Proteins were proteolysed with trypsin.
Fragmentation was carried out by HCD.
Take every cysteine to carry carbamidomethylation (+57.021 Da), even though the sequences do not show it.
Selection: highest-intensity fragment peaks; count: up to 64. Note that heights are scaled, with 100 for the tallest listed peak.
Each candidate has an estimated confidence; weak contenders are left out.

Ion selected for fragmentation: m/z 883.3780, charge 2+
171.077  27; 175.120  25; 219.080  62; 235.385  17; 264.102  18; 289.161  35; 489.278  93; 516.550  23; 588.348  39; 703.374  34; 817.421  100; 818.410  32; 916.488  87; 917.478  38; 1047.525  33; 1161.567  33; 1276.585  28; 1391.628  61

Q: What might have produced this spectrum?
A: {"DMQDDNMVNDVSINR": 0.99}

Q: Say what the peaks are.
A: y1 +R 175.120, y2 +N 289.161, y4 +SI 489.278, y5 +V 588.348, y6 +D 703.374, y7 +N 817.421, y8 +V 916.488, y9 +M 1047.525, y10 +N 1161.567, y11 +D 1276.585, y12 +D 1391.628, a2 219.080

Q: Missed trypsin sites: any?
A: No site was missed.

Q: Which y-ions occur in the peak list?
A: y1, y2, y4, y5, y6, y7, y8, y9, y10, y11 and y12.

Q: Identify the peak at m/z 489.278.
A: Peak m/z 489.278 -> y4: the last 4 residues (SINR), charge 1+.